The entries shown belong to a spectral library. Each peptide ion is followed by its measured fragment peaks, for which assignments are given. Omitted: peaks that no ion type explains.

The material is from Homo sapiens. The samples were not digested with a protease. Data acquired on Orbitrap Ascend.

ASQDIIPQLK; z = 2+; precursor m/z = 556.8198
-----
129.1024=9 "y(1)-H2O"
130.0863=4 "y(1)-NH3"
147.1128=3 "y(1)"
260.1967=6 "y(2)"
331.1250=6 "internal-SQD"
339.2032=8 "internal-IPQ"
388.2535=4 "y(3)"
402.1625=10 "b(4)"
485.3084=100 "y(4)"
487.2516=4 "a(5)"
497.2354=4 "b(5)-H2O"
515.2475=9 "b(5)"
598.3933=33 "y(5)"
711.4761=18 "y(6)"
826.5038=50 "y(7)"
936.5509=33 "y(8)-H2O"
954.5624=14 "y(8)"
-----
Probability: 0.99

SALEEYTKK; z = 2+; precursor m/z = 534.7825
-----
129.1024=7 "y(1)-H2O"
130.0864=3 "y(1)-NH3"
136.0759=1 "imm(Y)"
147.1130=3 "y(1)"
159.0767=5 "b(2)"
215.1393=4 "internal-LE-CO"
230.1500=3 "internal-TK"
243.1343=5 "internal-LE"
261.1559=20 "y(4)-H2O++"
272.1608=4 "b(3)"
275.2083=3 "y(2)"
372.1765=1 "internal-LEE"
376.2561=4 "y(3)"
401.2030=2 "b(4)"
530.2472=1 "b(5)"
539.3192=7 "y(4)"
650.3518=3 "y(5)-H2O"
668.3624=20 "y(5)"
779.3930=8 "y(6)-H2O"
797.4053=45 "y(6)"
892.4822=4 "y(7)-H2O"
910.4896=81 "y(7)"
981.5247=12 "y(8)"
1068.5576=100 "precursor"
-----
Probability: 0.99

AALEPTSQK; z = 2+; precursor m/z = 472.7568
-----
115.0865=7 "a(2)"
129.1023=39 "y(1)-H2O"
130.0865=4 "y(1)-NH3"
143.0816=6 "b(2)"
147.1129=4 "y(1)"
256.1664=5 "b(3)"
362.2041=9 "y(3)"
385.2086=4 "b(4)"
414.1985=4 "internal-PTSQ"
542.2932=6 "y(5)-H2O"
560.3041=100 "y(5)"
671.3380=16 "y(6)-H2O"
689.3463=24 "y(6)"
802.4307=27 "y(7)"
873.4664=4 "y(8)"
-----
Probability: 0.99

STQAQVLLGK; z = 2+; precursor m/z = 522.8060
-----
129.1024=55 "y(1)-H2O"
130.0865=18 "y(1)-NH3"
147.1131=17 "y(1)"
161.0923=12 "a(2)"
171.0771=13 "b(2)-H2O"
186.1242=12 "y(2)-H2O"
204.1351=21 "y(2)"
299.1355=10 "b(3)-H2O"
317.2188=24 "y(3)"
430.3021=23 "y(4)"
657.4298=17 "y(6)"
728.4678=100 "y(7)"
856.5267=62 "y(8)"
-----
Probability: 0.99

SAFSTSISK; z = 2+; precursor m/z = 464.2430
-----
120.0809=48 "imm(F)"
129.1024=9 "y(1)-H2O"
131.0816=42 "a(2)"
159.0767=9 "b(2)"
207.1131=8 "internal-FS-CO"
234.1447=10 "y(2)"
235.1081=4 "internal-FS"
347.2283=4 "y(3)"
376.2033=7 "y(7)-H2O++"
385.2084=17 "y(7)++"
434.2614=6 "y(4)"
535.3100=21 "y(5)"
622.3415=59 "y(6)"
751.3953=10 "y(7)-H2O"
769.4100=100 "y(7)"
840.4451=4 "y(8)"
-----
Probability: 0.99